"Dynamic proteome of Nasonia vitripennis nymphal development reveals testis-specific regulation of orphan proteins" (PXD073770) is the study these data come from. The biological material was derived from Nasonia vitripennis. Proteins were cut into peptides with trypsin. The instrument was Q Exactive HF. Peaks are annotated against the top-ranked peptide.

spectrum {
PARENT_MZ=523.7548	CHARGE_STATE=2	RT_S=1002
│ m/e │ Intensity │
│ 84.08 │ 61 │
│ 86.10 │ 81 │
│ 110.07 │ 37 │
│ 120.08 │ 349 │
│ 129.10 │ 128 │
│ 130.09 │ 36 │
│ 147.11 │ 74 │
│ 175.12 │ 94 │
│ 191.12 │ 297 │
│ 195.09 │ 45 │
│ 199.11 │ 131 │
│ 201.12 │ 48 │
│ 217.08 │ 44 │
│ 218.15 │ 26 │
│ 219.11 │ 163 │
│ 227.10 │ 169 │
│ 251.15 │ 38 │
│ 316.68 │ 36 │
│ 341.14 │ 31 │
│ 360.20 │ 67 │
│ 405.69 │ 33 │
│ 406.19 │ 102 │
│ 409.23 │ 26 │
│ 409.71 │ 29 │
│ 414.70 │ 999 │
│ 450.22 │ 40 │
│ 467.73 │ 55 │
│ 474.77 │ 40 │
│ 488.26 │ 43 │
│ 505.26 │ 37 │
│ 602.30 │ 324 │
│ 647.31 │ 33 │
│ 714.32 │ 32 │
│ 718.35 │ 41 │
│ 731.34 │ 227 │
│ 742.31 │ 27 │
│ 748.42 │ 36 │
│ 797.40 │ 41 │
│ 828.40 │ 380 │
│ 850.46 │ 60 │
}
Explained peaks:
175.12,y1 +R
360.20,y3 +AN
488.26,y4 +Q
602.30,y5 +N
731.34,y6 +E
828.40,y7 +P
414.70,y7++
450.22,y8++ +A
219.11,b2 +FA
714.32,y6-NH3
405.69,y7-H2O++
406.19,y7-NH3++
191.12,a2
199.11,PE-CO internal
227.10,PE internal
341.14,PEN internal
120.08,imm(F)
Match: FAPENQANR - 99%
Chemical formula: C44H67N15O15
Calculated monoisotopic mass: 1045.4941 Da
Mass error: +0.9 ppm
Matched intensity: 76%
Cleavages seen: 7 of 8
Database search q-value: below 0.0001
Source protein: Cytochrome P450 (A0A7M6UWD3)
Residues: 422-430
Taxon: Nasonia vitripennis
Precursor neutral mass: 1045.495 Da